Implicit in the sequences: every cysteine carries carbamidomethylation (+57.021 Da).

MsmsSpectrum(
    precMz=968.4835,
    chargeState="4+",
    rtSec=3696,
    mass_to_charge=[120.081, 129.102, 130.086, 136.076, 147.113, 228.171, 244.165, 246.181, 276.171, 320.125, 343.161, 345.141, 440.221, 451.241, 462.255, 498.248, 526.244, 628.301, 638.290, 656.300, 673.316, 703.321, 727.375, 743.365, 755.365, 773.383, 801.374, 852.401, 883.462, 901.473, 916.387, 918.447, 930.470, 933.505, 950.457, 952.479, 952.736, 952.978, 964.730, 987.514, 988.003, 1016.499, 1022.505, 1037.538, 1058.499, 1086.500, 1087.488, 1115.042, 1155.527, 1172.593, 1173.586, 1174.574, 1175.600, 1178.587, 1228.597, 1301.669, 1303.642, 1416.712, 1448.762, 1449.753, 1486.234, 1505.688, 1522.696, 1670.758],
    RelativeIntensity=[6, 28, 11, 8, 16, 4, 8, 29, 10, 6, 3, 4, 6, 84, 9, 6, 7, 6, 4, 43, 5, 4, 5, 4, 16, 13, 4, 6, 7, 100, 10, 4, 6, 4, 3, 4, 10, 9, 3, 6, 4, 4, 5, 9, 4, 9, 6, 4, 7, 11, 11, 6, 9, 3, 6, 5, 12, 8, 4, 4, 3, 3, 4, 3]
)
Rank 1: ALM[+15.9949]GHFQDGLSYSVFKTITDQVLMGVDPRGESEVK 99%
Chemical formula: C170H268N44O55S2
Calculated mass: 3869.8968 Da
Mass error: +2.1 ppm
Cleavages seen: 19 of 34
Protein: Apoptosis facilitator Bcl-2-like protein 14 (BCL2L14, Q9BZR8)
Residues: 232-266
Observed mass: 3869.905 Da
Order not shown by the fragments: A1-H5, S11-V14, F15-K16, T17-I18, T19-D20, G25-V26, P28-E31, S32-E33
Fragment ions: y8 = 901.473, y8^2+ = 451.241, internal-PRGESE = 656.300, y2 = 246.181, y1-18 = 129.102, y1 = 147.113, y12 = 1303.642, y11 isotope = 1173.586, y11 = 1172.593, y1-17 = 130.086, internal-FK = 276.171, b8 = 916.387, y4 = 462.255, b10 = 1086.500, y19^2+ = 1037.538, imm Y = 136.076, y13 = 1416.712, b11-18 = 1155.527, b5 = 526.244, y8-18 = 883.462, a5 = 498.248, y17^2+ = 930.470, imm F = 120.081, b8-64 = 852.401, b6 = 673.316, b10-64 = 1022.505, y2-18 = 228.171, b14 = 1522.696, internal-TDQ = 345.141, b13-18^2+ = 703.321, b26^3+ = 952.479, y26^2+ = 1449.753, b20^3+ = 743.365, b7 = 801.374, y9 = 1016.499, internal-DQV = 343.161, b21^2+ = 1178.587, b14-17 = 1505.688

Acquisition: The sample originates from Homo sapiens. Proteolysis was carried out with trypsin. Acquired with HCD fragmentation.